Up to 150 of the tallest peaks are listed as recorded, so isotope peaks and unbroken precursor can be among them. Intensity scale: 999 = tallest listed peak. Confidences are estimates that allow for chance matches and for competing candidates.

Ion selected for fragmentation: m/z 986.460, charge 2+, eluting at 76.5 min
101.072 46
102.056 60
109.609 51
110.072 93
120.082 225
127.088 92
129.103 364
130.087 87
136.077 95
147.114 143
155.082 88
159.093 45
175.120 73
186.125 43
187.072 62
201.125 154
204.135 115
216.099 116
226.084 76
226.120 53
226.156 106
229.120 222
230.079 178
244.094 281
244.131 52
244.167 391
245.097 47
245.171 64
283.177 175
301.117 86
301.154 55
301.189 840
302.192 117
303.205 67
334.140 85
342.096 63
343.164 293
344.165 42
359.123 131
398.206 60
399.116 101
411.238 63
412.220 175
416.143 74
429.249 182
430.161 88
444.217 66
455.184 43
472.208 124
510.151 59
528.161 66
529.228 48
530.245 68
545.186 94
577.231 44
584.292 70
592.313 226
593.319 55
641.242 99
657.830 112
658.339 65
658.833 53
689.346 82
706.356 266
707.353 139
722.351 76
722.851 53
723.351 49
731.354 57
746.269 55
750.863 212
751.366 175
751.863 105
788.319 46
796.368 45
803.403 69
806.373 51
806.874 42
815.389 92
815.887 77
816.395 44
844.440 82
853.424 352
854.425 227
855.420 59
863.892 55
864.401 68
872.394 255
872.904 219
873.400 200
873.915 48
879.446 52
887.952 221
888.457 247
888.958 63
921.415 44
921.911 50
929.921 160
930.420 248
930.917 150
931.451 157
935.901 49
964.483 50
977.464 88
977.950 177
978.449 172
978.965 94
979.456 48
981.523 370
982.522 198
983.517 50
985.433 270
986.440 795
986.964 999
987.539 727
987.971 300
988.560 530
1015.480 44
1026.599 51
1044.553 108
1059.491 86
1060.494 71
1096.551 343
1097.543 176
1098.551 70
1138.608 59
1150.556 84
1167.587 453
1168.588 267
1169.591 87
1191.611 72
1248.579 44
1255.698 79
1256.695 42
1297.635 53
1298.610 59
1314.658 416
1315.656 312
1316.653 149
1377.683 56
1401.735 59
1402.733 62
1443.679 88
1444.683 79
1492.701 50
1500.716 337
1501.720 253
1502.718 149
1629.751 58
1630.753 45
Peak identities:
- y1 +K, 147.11
- y2 +P, 244.17
- y3 +G, 301.19
- y4 +Q, 429.25
- y5 +Y, 592.31
- y6 +N, 706.36
- y7 +F, 853.42
- y8 +K, 981.52
- y9 +D, 1096.55
- y10 +A, 1167.59
- y10^2, 584.29
- y11 +F, 1314.66
- y11^2, 657.83
- y12 +E, 1443.68
- y12^2, 722.35
- y13 +G, 1500.72
- y13^2, 750.86
- y14 +E, 1629.75
- y14^2, 815.39
- y16^2 +DN, 929.92
- b2 +ID, 229.12
- b3 +N, 343.16
- b4 +E, 472.21
- b5 +G, 529.23
- y1-H2O, 129.10
- y1-NH3, 130.09
- y2-H2O, 226.16
- y3-H2O, 283.18
- y4-H2O, 411.24
- y4-NH3, 412.22
- y8-NH3, 964.48
- y10-NH3, 1150.56
- y11-NH3, 1297.64
- y14-H2O^2, 806.37
- y15-NH3^2, 863.89
- b4-NH3, 455.18
- b6-NH3, 641.24
- b7-NH3, 788.32
- a2, 201.13
- parent-H2O^2, 977.46
- parent-NH3^2, 977.95
- internal-GP-CO, 127.09
- internal-GP, 155.08
- internal-EG, 187.07
- internal-NE-CO, 216.10
- internal-NE-H2O, 226.08
- internal-DN, 230.08
- internal-NE, 244.09
- internal-DK, 244.13
- internal-NEG, 301.12
- internal-GEF, 334.14
- internal-DNE, 359.12
- internal-DNEG, 416.14
- internal-NEGE, 430.16
- Imm-Q, 101.07
- Imm-E, 102.06
- Imm-F, 120.08
- Imm-Y, 136.08
- internal-NE isotope, 245.10
- y2 isotope, 245.17
- y3 isotope, 302.19
- b3 isotope, 344.17
- y5 isotope, 593.32
- y6 isotope, 707.35
- y12^2 isotope, 722.85
- y12^2 2nd isotope, 723.35
- y13^2 isotope, 751.37
- y13^2 2nd isotope, 751.86
- y14-H2O^2 isotope, 806.87
- y14^2 isotope, 815.89
- y14^2 2nd isotope, 816.40
- y7 isotope, 854.43
- y7 2nd isotope, 855.42
- y15-NH3^2 isotope, 864.40
- y16^2 isotope, 930.42
- y16^2 2nd isotope, 930.92
- parent-NH3^2 isotope, 978.45
- y8 isotope, 982.52
- y8 2nd isotope, 983.52
- y10 isotope, 1168.59
- y10 2nd isotope, 1169.59
- y11 isotope, 1315.66
- y11 2nd isotope, 1316.65
- y12 isotope, 1444.68
- y13 isotope, 1501.72
- y13 2nd isotope, 1502.72
- y14 isotope, 1630.75
Peptide: IDNEGEFADKFNYQGPK 99%
Modified residues: none | Molecular formula: C88H126N22O30 | Explained intensity: 61% | Source protein: Mam33p (MAM33, A0A1D8PRG4) | Species: Candida albicans | Measured neutral mass: 1970.905 Da

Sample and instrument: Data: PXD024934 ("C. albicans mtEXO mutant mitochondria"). Biological source: Candida albicans. Sample conditions: material: isolated mitochondria; extract: FASP trypsin digest. Proteolysis: trypsin. How were the spectra acquired? On LTQ Orbitrap Elite, using HCD.